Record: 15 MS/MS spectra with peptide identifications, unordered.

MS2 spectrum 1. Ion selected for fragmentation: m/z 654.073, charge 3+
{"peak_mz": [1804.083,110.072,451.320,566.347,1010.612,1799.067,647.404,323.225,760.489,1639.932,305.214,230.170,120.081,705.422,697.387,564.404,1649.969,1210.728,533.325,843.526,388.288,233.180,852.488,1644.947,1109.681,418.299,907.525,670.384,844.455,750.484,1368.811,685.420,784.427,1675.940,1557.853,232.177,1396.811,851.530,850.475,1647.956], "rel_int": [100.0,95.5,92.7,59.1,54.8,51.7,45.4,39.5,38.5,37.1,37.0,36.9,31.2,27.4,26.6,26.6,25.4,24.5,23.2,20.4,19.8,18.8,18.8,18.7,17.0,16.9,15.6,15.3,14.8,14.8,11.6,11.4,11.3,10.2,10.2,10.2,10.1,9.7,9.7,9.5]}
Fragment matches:
- cleaved tag, 305.214
- y1+, 451.320
- y2+, 564.404
- y3+, 750.484
- y4+, 851.530
- b4+, 1010.612
- b5+, 1109.681
- b6+, 1210.728
- a7+, 1368.811
- b7+, 1396.811
Possible sequences:
  [TMTpro]-TK[TMTpro]GDVTWLK[TMTpro] (secure, 99%)
Backbone bonds with an ion: 5 of 8
Measured neutral mass: 1959.197 Da

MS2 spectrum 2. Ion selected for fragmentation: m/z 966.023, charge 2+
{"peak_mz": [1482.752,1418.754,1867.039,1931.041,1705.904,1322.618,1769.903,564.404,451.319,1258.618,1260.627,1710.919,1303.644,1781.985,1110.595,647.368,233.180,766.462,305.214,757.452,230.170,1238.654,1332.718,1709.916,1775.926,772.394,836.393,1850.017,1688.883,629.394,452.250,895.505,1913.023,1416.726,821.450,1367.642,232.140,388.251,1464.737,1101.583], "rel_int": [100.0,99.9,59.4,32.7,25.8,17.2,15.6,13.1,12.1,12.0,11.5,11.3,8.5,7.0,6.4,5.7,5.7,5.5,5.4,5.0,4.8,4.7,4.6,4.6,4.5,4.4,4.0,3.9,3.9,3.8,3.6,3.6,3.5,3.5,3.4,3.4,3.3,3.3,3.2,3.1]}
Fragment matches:
- cleaved tag, 305.214
- y1+, 451.319
- b1+, 452.250
- y2+, 564.404
- b3-CH4SO+, 629.394
- b4-CH4SO+, 757.452
- y4+, 766.462
- b4+, 821.450
- y5+, 895.505
- b7-CH4SO+, 1101.583
- y7+, 1110.595
- y8+, 1238.654
- b9-CH4SO+, 1303.644
- b9+, 1367.642
- b10-CH4SO+, 1416.726
- precursor+, 1931.041
Possible sequences:
  [TMTpro]-M[Oxidation]QIQSQESDLK[TMTpro] (probable, 90%)
Backbone bonds with an ion: 7 of 10
Measured neutral mass: 1930.031 Da

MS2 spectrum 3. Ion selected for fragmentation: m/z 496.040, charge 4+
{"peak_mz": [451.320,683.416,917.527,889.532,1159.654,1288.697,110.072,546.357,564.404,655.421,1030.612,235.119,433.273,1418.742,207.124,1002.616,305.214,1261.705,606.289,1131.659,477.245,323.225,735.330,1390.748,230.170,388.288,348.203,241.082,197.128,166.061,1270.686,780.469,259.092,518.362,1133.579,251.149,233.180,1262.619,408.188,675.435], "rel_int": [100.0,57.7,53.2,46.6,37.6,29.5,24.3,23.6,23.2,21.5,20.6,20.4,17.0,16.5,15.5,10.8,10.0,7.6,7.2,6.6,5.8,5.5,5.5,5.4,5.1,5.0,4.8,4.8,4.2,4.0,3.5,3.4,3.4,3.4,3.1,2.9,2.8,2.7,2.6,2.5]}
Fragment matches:
- imm. H, 110.072
- int. HP-CO, 207.124
- int. HP, 235.119
- int. EE-H2O, 241.082
- int. LH, 251.149
- int. EE, 259.092
- cleaved tag, 305.214
- int. LHP, 348.203
- b1+, 433.273
- y1+, 451.320
- int. PHLE, 477.245
- a2+, 518.362
- b2+, 546.357
- y2+, 564.404
- int. PHLEE, 606.289
- a3+, 655.421
- y3-H2O+, 675.435
- b3+, 683.416
- int. PHLEEE, 735.330
- b4+, 780.469
- a5+, 889.532
- b5+, 917.527
- a6+, 1002.616
- b6+, 1030.612
- a7+, 1131.659
- b7+, 1159.654
- b8-H2O+, 1270.686
- b8+, 1288.697
Possible sequences:
  [TMTpro]-QLHPHLEEELK[TMTpro] (secure, 99%)
Backbone bonds with an ion: 10 of 10
Measured neutral mass: 1980.131 Da

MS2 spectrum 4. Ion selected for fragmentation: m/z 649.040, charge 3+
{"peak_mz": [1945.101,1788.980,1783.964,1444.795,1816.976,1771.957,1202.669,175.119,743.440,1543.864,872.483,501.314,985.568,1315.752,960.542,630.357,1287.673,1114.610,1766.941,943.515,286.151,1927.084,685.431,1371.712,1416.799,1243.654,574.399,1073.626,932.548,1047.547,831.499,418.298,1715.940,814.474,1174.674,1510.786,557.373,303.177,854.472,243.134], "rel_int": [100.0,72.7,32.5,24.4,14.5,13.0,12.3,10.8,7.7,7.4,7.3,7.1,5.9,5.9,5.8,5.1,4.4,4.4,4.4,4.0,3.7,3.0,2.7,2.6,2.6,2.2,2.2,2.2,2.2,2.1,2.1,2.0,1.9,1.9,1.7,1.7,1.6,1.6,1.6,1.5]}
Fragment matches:
- y1+, 175.119
- y2-NH3+, 286.151
- y2+, 303.177
- b1+, 418.298
- y4+, 501.314
- b2-NH3+, 557.373
- b2+, 574.399
- y5+, 630.357
- b3-NH3+, 685.431
- y6+, 743.440
- b4-NH3+, 814.474
- b4+, 831.499
- y7-H2O+, 854.472
- y7+, 872.483
- a5+, 932.548
- b5-NH3+, 943.515
- b5+, 960.542
- y8+, 985.568
- b6+, 1073.626
- y9+, 1114.610
- a7+, 1174.674
- b7+, 1202.669
- y10+, 1243.654
- b8+, 1315.752
- y11+, 1371.712
- a9+, 1416.799
- b9+, 1444.795
- y12-NH3+, 1510.786
- b10+, 1543.864
- precursor+, 1945.101
Possible sequences:
  [TMTpro]-IRQEEIEIEVVQR (secure, 99%)
Backbone bonds with an ion: 12 of 12
Measured neutral mass: 1944.098 Da

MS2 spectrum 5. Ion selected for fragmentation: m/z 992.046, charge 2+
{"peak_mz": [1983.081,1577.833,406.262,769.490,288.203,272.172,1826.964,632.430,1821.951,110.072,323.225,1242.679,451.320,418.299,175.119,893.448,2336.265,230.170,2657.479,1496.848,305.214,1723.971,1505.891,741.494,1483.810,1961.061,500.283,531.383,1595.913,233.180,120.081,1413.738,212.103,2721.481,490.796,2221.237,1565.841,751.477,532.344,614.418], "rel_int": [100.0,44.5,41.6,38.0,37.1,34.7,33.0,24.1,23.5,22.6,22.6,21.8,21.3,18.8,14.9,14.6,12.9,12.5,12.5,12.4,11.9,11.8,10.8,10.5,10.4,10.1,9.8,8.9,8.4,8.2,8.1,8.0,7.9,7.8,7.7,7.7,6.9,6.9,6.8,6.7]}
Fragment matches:
- imm. F, 120.081
- y1+, 175.119
- y2+, 288.203
- cleaved tag, 305.214
- b1+, 406.262
- y4+, 500.283
- b11+, 1483.810
- y14+, 1577.833
- precursor+, 1983.081
Possible sequences:
  [TMTpro]-TPFYSVSQVGIPDLR (probable, 90%)
Backbone bonds with an ion: 4 of 14
Measured neutral mass: 1982.077 Da

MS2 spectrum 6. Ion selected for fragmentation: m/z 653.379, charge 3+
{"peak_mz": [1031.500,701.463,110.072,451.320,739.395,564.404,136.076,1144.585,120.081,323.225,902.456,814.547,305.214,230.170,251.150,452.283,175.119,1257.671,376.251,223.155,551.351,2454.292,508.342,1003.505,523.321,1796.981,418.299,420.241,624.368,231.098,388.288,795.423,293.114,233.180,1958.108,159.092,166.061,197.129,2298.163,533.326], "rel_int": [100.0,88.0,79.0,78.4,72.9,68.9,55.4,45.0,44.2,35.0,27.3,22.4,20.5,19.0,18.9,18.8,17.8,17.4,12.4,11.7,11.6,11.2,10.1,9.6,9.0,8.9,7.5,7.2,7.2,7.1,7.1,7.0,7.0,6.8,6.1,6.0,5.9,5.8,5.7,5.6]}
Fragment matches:
- imm. H, 110.072
- imm. F, 120.081
- imm. Y, 136.076
- int. IH-CO, 223.155
- int. IH, 251.150
- int. YE, 293.114
- cleaved tag, 305.214
- b1+, 376.251
- y1+, 451.320
- b2+, 523.321
- y2+, 564.404
- b3+, 624.368
- y3+, 701.463
- b4+, 739.395
- y4+, 814.547
- b5+, 902.456
- a6+, 1003.505
- b6+, 1031.500
- b7+, 1144.585
- b8+, 1257.671
Possible sequences:
  [TMTpro]-AFTDYEIIHLK[TMTpro] (secure, 99%)
Backbone bonds with an ion: 10 of 10
Measured neutral mass: 1957.115 Da

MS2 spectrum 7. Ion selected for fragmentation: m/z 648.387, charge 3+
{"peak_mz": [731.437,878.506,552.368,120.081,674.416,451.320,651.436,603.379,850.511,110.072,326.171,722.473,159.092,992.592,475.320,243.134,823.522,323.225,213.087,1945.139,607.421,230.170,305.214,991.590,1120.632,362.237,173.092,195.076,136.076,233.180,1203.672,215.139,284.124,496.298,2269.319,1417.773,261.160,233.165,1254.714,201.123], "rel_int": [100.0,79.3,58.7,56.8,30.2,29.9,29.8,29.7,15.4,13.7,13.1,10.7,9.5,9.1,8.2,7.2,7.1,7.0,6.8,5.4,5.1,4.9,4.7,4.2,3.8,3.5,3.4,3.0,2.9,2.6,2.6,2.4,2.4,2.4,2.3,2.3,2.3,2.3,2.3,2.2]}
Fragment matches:
- imm. F, 120.081
- int. TA, 173.092
- int. VT, 201.123
- int. LE-CO, 215.139
- int. FL-CO, 233.165
- int. LE, 243.134
- int. FL, 261.160
- cleaved tag, 305.214
- b1+, 362.237
- y1+, 451.320
- b2+, 475.320
- y2+, 552.368
- b3+, 603.379
- y3+, 651.436
- b4+, 674.416
- y4+, 722.473
- b5+, 731.437
- y5+, 823.522
- a6+, 850.511
- b6+, 878.506
- b7+, 991.590
- b8+, 1120.632
- b9-H2O+, 1203.672
Possible sequences:
  [TMTpro]-GLQAGFLETAVTK[TMTpro] (secure, 99%)
Backbone bonds with an ion: 12 of 12
Measured neutral mass: 1942.139 Da

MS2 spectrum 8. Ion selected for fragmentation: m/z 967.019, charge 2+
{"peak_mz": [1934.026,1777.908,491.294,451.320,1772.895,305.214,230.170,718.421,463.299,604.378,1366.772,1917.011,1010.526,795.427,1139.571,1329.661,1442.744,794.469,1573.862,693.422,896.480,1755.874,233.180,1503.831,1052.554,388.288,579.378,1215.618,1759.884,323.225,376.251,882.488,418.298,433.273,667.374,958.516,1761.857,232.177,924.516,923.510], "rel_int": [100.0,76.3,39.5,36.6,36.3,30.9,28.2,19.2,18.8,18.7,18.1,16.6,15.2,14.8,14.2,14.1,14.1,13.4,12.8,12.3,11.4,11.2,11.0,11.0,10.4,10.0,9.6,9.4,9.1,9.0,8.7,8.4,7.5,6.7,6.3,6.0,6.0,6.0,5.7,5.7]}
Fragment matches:
- cleaved tag, 305.214
- y1+, 451.320
- a1+, 463.299
- b1+, 491.294
- y2+, 579.378
- b2+, 604.378
- y3+, 693.422
- b3+, 718.421
- y4+, 794.469
- y5+, 923.510
- y5+ isotope, 924.516
- b5+, 1010.526
- y6+, 1052.554
- b6+, 1139.571
- y7+, 1215.618
- y8+, 1329.661
- y9+, 1442.744
Possible sequences:
  [TMTpro]-WLNYEETNQK[TMTpro] (secure, 99%)
Backbone bonds with an ion: 9 of 9
Measured neutral mass: 1932.023 Da

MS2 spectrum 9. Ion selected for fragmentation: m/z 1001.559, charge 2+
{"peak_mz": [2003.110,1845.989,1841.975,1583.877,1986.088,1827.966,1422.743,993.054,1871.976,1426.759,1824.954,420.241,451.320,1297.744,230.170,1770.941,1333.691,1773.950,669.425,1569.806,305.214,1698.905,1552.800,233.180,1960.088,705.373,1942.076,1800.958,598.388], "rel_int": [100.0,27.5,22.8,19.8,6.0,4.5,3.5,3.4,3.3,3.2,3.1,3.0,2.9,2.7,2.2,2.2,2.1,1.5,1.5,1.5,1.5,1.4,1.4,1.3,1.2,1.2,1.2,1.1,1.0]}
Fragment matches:
- cleaved tag, 305.214
- b1+, 420.241
- y1+, 451.320
- y2+, 598.388
- y3+, 669.425
- b4+, 705.373
- y8+, 1297.744
- b9+, 1333.691
Possible sequences:
  [TMTpro]-DGVELTREEAFK[TMTpro] (probable, 90%)
Backbone bonds with an ion: 5 of 11
Measured neutral mass: 2001.103 Da

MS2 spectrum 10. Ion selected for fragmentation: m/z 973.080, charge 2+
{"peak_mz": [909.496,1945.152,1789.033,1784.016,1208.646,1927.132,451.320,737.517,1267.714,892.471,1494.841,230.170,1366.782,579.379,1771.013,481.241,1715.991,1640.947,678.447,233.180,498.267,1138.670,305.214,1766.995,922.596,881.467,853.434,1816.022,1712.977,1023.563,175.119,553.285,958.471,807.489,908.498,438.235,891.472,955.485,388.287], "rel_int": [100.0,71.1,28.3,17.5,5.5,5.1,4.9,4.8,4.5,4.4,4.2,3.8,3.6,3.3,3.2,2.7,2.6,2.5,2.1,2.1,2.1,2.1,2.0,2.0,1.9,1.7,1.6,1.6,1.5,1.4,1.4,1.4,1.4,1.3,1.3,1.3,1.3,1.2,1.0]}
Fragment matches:
- cleaved tag, 305.214
- y1+, 451.320
- y2+, 579.379
- y3+, 678.447
- b1+, 737.517
- y4+, 807.489
- b3+, 922.596
- y6+, 1023.563
- b5+, 1138.670
- y8+, 1208.646
- b6+, 1267.714
- b7+, 1366.782
- b8+, 1494.841
- precursor+, 1945.152
Possible sequences:
  [TMTpro]-K[TMTpro]GQSEEVQK[TMTpro] (probable, 90%)
Backbone bonds with an ion: 6 of 8
Measured neutral mass: 1944.145 Da

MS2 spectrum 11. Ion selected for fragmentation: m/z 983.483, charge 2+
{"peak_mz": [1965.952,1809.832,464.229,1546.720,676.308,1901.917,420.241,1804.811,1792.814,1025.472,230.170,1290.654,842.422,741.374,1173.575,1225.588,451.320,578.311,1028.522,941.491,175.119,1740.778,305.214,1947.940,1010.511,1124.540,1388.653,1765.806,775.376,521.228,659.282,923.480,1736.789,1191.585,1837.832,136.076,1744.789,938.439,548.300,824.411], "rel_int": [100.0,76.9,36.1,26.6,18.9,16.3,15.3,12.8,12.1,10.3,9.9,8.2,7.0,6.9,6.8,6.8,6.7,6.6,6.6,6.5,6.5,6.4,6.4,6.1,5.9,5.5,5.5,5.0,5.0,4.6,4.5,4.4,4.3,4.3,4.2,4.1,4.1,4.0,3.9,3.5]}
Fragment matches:
- imm. Y, 136.076
- y1+, 175.119
- cleaved tag, 305.214
- b1+, 420.241
- y4+, 464.229
- b3+, 578.311
- y6-NH3+, 659.282
- y6+, 676.308
- b4+, 741.374
- y7+, 775.376
- b5-H2O+, 824.411
- b5+, 842.422
- b6-H2O+, 923.480
- y8+, 938.439
- b6+, 941.491
- b7-H2O+, 1010.511
- y9+, 1025.472
- b7+, 1028.522
- y10+, 1124.540
- b8-H2O+, 1173.575
- b8+, 1191.585
- y11+, 1225.588
- b9+, 1290.654
- y12+, 1388.653
- y14+, 1546.720
- precursor+, 1965.952
Possible sequences:
  [TMTpro]-DGTYTVSYVPDMTGR (secure, 99%)
Backbone bonds with an ion: 10 of 14
Measured neutral mass: 1964.951 Da

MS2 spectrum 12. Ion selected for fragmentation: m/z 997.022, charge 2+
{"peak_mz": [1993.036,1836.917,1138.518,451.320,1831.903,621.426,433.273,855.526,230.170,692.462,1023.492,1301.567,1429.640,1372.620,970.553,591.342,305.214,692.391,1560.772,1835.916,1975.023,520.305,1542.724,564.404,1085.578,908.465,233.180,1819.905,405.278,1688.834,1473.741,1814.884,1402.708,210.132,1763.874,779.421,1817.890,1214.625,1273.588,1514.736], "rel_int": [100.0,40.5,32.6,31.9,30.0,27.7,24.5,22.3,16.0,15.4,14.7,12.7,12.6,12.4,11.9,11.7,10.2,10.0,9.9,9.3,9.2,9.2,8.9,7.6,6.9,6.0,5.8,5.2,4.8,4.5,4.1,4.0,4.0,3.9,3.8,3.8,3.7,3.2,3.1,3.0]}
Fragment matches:
- cleaved tag, 305.214
- a1+, 405.278
- b1+, 433.273
- y1+, 451.320
- b2+, 520.305
- y2+, 564.404
- b3+, 591.342
- y3+, 621.426
- b4+, 692.391
- y4+, 692.462
- b5+, 779.421
- y5+, 855.526
- b6+, 908.465
- y6+, 970.553
- b7+, 1023.492
- y7+, 1085.578
- b8+, 1138.518
- y8+, 1214.625
- b10+, 1372.620
- y10+, 1402.708
- b11+, 1429.640
- y11+, 1473.741
- a12+, 1514.736
- b12+, 1542.724
- y12+, 1560.772
- precursor+, 1993.036
Possible sequences:
  [TMTpro]-QSATSEDDYAGLK[TMTpro] (secure, 99%)
Backbone bonds with an ion: 12 of 12
Measured neutral mass: 1992.029 Da

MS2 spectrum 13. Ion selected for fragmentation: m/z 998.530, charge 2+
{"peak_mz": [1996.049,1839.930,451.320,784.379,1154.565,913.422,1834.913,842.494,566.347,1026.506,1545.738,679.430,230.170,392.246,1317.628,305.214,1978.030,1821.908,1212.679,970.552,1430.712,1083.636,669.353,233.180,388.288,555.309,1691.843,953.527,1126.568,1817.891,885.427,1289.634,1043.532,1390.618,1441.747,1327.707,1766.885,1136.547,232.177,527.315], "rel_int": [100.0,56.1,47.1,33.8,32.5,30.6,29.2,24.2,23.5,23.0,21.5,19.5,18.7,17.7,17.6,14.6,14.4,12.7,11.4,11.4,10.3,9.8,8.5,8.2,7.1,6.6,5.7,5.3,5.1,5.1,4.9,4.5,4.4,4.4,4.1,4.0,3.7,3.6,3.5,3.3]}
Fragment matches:
- cleaved tag, 305.214
- b1+, 392.246
- y1+, 451.320
- a2+, 527.315
- b2+, 555.309
- y2+, 566.347
- b3+, 669.353
- y3+, 679.430
- b4+, 784.379
- y4+, 842.494
- a5+, 885.427
- b5+, 913.422
- y5-NH3+, 953.527
- y5+, 970.552
- b6+, 1026.506
- y6+, 1083.636
- a7+, 1126.568
- b7-H2O+, 1136.547
- b7+, 1154.565
- y7+, 1212.679
- a8+, 1289.634
- b8+, 1317.628
- y8+, 1327.707
- b9+, 1430.712
- y9+, 1441.747
- b10+, 1545.738
- precursor+, 1996.049
Possible sequences:
  [TMTpro]-SYNDELQYLDK[TMTpro] (secure, 99%)
Backbone bonds with an ion: 10 of 10
Measured neutral mass: 1995.045 Da

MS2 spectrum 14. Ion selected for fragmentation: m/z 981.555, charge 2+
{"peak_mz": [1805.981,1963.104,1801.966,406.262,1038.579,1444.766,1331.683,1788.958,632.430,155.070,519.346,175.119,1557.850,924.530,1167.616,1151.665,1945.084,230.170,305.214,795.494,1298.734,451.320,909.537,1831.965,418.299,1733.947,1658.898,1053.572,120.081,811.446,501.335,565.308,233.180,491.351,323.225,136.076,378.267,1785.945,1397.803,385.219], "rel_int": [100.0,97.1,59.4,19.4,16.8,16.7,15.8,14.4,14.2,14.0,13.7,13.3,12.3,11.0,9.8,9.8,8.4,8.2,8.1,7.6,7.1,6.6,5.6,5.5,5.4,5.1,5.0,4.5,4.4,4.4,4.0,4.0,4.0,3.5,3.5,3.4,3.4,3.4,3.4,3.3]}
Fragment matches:
- imm. F, 120.081
- imm. Y, 136.076
- y1+, 175.119
- cleaved tag, 305.214
- a1+, 378.267
- y3-NH3+, 385.219
- b1+, 406.262
- a2+, 491.351
- b2-H2O+, 501.335
- b2+, 519.346
- y4+, 565.308
- b3+, 632.430
- b4+, 795.494
- y6+, 811.446
- b5+, 909.537
- y7+, 924.530
- b6+, 1038.579
- y8+, 1053.572
- b7+, 1151.665
- y9+, 1167.616
- b8+, 1298.734
- b9+, 1397.803
Possible sequences:
  [TMTpro]-TILYNELFVYNIR (secure, 99%)
Backbone bonds with an ion: 10 of 12
Measured neutral mass: 1961.095 Da

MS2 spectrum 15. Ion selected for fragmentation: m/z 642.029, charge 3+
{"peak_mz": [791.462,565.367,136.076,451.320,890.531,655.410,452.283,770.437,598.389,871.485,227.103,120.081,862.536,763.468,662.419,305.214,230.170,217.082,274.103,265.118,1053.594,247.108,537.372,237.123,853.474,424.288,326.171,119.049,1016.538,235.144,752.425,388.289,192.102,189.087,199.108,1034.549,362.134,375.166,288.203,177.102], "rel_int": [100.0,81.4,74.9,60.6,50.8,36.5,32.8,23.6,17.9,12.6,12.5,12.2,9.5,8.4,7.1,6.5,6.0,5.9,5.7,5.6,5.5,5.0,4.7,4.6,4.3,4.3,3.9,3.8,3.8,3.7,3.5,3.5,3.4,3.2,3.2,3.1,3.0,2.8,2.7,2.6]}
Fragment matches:
- imm. F, 120.081
- imm. Y, 136.076
- int. TD-CO, 189.087
- int. PE-CO, 199.108
- int. TD, 217.082
- int. PE, 227.103
- int. YT-CO, 237.123
- int. YT-H2O, 247.108
- int. YT, 265.118
- int. TDG, 274.103
- cleaved tag, 305.214
- int. PEV, 326.171
- a1+, 424.288
- y1+, 451.320
- b1+, 452.283
- a2+, 537.372
- b2+, 565.367
- y2+, 598.389
- y3+, 655.410
- b3+, 662.419
- y4-H2O+, 752.425
- a4+, 763.468
- y4+, 770.437
- b4+, 791.462
- y5-H2O+, 853.474
- a5+, 862.536
- y5+, 871.485
- b5+, 890.531
- y6-H2O+, 1016.538
- y6+, 1034.549
- b6+, 1053.594
Possible sequences:
  [TMTpro]-FLPEVYTDGFK[TMTpro] (secure, 99%)
Backbone bonds with an ion: 10 of 10
Measured neutral mass: 1923.065 Da

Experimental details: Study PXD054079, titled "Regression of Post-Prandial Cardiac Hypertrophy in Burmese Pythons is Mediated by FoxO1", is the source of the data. Species: Python bivittatus. Digestion enzyme: trypsin. The measurements were made on Q Exactive HF-X. Note that fragments of known charge are reported as if singly charged.